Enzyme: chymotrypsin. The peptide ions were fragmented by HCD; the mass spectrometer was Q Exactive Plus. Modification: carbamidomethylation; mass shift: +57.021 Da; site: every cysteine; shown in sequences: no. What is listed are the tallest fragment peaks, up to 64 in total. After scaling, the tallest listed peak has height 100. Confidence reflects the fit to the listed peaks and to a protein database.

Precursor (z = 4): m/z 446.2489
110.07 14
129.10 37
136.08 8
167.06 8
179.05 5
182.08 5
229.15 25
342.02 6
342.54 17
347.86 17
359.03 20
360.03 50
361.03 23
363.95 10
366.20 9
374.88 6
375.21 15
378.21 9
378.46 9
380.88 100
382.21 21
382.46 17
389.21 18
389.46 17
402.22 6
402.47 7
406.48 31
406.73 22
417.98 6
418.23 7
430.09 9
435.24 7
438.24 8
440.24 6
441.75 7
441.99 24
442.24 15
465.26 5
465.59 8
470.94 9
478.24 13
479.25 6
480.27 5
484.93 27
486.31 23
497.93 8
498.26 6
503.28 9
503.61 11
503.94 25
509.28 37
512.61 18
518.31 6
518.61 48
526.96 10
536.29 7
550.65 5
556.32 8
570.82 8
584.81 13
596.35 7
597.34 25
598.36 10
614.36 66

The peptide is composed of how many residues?
Number of residues: 15.

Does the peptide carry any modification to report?
None.

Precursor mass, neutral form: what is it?
(m/z − 1.00728) × 4 = 1780.966 Da.

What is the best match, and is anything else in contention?
DNRSNKRTPVQRTPL, probability 99%

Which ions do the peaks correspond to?
229.15 = y2 | 486.31 = y4 | 614.36 = y5 | 598.36 = y10++ | 518.31 = y13+++ | 556.32 = y14+++ | 584.81 = b10++ | 484.93 = b12+++ | 518.61 = b13+++ | 596.35 = y5-H2O | 597.34 = y5-NH3 | 478.24 = b8-NH3++ | 441.75 = prec-H2O++++ | 441.99 = prec-NH3++++ | 442.24 = prec-NH3++++ isotope

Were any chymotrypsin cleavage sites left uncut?
The peptide contains none.

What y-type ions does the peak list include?
y2, y4, y5, y10, y13 and y14.

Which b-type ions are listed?
b10, b12 and b13.